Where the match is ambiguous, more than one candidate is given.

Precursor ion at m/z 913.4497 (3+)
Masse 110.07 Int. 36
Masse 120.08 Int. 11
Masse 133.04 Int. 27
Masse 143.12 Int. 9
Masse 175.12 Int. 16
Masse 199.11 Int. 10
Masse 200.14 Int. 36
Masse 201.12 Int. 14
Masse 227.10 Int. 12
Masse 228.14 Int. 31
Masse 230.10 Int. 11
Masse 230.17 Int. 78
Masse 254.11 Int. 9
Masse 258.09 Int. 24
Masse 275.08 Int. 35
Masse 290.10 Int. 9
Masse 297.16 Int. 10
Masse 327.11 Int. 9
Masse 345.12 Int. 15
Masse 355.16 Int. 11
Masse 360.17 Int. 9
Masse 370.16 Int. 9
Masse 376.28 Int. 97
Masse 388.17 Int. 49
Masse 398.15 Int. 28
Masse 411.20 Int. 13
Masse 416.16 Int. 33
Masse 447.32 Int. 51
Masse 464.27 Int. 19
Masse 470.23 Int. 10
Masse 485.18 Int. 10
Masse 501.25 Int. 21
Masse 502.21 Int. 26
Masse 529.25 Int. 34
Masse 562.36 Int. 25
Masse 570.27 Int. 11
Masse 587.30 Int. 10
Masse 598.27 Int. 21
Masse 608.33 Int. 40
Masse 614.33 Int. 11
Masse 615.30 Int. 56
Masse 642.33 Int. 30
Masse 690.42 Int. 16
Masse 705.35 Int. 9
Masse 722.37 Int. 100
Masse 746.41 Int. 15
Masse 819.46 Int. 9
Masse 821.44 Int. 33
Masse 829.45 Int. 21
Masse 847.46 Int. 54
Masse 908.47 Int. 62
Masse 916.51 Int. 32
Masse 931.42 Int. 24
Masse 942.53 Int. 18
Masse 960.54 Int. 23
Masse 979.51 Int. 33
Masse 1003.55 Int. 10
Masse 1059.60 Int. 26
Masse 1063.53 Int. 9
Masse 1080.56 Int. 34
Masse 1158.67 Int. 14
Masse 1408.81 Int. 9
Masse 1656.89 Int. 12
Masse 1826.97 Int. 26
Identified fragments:
mz,ion
230.17,tag ion
847.46,b6
110.07,immonium H
133.04,immonium C(cam)
1059.60,b8
960.54,b7
829.45,b6-18
464.27,b2
942.53,b7-18
746.41,b5
201.12,y2-18
1158.67,b9
120.08,immonium F
470.23,y9^2+
819.46,a6
1408.81,b11
First choice: [TMT6plex]-SFPANTIVVLHAC[Carbamidomethyl]C[Carbamidomethyl]HNPTGVDLS [0.75]

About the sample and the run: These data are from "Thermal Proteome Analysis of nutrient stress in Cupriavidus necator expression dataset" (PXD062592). Source organism: Cupriavidus necator H16. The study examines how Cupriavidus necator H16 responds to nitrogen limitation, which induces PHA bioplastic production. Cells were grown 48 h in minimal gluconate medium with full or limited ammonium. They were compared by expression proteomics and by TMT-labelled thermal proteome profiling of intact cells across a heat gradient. Sample details: strain: H16; material: cells. Digested with trypsin. Instrument: Q Exactive. Fragments with a clear isotope pattern were recalculated as singly charged ions.